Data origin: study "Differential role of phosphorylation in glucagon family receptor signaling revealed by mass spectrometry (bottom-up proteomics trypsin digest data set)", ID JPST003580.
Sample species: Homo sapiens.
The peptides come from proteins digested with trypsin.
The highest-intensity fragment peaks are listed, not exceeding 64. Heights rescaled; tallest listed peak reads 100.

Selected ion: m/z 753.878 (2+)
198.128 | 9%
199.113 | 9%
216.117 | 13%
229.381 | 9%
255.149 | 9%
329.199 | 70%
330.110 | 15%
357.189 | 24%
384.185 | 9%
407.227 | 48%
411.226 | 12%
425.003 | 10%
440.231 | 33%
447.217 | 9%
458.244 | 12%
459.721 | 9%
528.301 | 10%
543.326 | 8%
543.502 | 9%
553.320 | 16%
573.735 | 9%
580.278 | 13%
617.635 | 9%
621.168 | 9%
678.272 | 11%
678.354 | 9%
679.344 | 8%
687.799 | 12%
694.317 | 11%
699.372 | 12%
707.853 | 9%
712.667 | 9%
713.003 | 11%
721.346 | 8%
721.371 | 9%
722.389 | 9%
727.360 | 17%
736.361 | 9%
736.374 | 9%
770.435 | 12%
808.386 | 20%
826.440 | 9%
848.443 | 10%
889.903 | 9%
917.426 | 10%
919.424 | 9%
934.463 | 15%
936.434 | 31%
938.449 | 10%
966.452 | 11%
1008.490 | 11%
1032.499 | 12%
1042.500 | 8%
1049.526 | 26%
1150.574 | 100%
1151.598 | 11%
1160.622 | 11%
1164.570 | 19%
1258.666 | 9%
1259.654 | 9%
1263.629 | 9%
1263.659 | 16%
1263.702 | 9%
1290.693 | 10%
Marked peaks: 407.227 -> y3 +PYK; 721.346 -> y6 +GEQ; 808.386 -> y7 +S; 936.434 -> y8 +Q; 1049.526 -> y9 +I; 1150.574 -> y10 +T; 1263.659 -> y11 +L; 357.189 -> b2 +[Carbamidomethyl]-WL; 458.244 -> b3 +T; 699.372 -> b5 +IQ; 919.424 -> y8-NH3; 459.721 -> y8-H2O++; 1032.499 -> y9-NH3; 440.231 -> b3-H2O; 553.320 -> b4-H2O; 216.117 -> a1; 329.199 -> a2
Match: [Carbamidomethyl]-WLTIQSGEQPYK [90%]
Molecular formula: C69H103N17O21
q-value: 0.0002
Taxon: Homo sapiens
Order taken from the database: G7-Q9, P10-K12